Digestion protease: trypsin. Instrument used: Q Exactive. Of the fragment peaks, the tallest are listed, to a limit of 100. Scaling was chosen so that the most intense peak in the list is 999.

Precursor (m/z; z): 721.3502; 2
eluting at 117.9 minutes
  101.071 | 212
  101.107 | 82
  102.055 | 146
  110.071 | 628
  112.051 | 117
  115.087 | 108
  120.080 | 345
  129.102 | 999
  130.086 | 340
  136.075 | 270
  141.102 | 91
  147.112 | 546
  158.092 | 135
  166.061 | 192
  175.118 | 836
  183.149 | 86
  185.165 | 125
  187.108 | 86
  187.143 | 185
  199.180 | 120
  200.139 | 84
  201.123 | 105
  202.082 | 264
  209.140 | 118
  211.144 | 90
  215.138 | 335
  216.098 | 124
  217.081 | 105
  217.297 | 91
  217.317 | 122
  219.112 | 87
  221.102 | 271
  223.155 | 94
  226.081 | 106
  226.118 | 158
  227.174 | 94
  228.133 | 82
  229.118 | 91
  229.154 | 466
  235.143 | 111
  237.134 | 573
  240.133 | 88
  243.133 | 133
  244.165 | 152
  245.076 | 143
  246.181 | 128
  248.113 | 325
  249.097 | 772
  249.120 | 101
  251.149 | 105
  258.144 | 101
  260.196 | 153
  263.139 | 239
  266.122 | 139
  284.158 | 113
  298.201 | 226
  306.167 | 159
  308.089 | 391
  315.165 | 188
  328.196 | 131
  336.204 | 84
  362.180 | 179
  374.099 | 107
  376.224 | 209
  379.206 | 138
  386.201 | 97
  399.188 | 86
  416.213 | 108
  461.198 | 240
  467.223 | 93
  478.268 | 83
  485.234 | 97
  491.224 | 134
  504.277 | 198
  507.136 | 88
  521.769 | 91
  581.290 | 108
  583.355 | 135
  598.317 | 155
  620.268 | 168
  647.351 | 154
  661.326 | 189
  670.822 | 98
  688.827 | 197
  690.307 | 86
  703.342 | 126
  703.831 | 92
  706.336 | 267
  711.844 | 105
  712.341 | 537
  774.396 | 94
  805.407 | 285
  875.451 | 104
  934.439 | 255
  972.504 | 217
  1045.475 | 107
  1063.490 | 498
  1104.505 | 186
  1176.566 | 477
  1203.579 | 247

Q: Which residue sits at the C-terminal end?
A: D, aspartate.

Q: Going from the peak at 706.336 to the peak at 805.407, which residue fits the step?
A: Taking the difference yields 99.071, in agreement with valine (V), residue mass 99.068.

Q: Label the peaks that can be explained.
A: y4 (504.277), y6 +SD (706.336), y7 +V (805.407), y8 +E (934.439), y9 +E (1063.490), y10 +L (1176.566), b2 +QH (266.122), b3 +L (379.206), y9-H2O (1045.475), b2-H2O (248.113), b2-NH3 (249.097), b3-NH3 (362.180), b4-NH3 (491.224), b5-NH3 (620.268), b8-NH3^2 (461.198), a1 (101.071), parent-H2O^2 (712.341), immonium E (102.055), immonium H (110.071)

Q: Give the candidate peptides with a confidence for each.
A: QHLEEVSDLTRD
Confidence in the match: very strong

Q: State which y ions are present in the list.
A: y4, y6, y7, y8, y9 and y10.

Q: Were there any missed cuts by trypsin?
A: The chain stayed uncut after R11, which makes 1.

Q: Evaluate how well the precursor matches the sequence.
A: Referenced to the computed m/z of 721.3495, the error is +0.9 ppm.

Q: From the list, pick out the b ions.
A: b2 and b3.